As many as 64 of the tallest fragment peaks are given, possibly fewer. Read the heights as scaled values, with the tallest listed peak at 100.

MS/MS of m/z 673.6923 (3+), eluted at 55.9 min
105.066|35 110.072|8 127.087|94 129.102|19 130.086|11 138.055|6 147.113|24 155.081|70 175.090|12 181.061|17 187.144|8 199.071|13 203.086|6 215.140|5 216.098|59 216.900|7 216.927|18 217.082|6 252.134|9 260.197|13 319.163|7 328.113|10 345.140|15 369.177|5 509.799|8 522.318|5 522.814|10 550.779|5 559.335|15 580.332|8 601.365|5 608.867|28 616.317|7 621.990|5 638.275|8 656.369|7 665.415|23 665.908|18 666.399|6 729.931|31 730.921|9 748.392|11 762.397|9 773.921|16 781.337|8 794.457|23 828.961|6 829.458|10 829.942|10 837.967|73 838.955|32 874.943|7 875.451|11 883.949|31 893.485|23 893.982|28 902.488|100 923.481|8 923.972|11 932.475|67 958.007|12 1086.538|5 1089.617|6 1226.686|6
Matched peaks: y1 +K = 147.11 | y10^2+ = 509.80 | y11^2+ +V = 559.34 | y12^2+ +V = 608.87 | y13^2+ +L = 665.42 | y14^2+ +E = 729.93 | y15^2+ +E = 794.46 | y16^2+ +S = 837.97 | y17^2+ +E = 902.49 | b2 +SQ = 216.10 | b3 +E = 345.14 | y1-18 = 129.10 | y1-17 = 130.09 | y16-18^2+ = 828.96 | y16-17^2+ = 829.46 | y17-18^2+ = 893.49 | y17-17^2+ = 893.98 | y18-17^2+ = 958.01 | b2-17 = 199.07 | b3-17 = 328.11 | internal ES = 217.08
Shortlist:
1. SQESEELVVAGGGGLRRFK | 99%
Theoretical neutral mass: 2018.0545 Da; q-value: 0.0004; Precursor neutral mass: 2018.055 Da

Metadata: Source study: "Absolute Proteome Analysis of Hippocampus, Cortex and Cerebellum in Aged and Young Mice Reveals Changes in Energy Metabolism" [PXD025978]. Source organism: Mus musculus. The sample: strain: C57BL/10J; extract: SDS lysate, MED FASP LysC and trypsin digest. Digestion enzyme: trypsin. Fragment spectra were generated by HCD and measured on Q Exactive HF.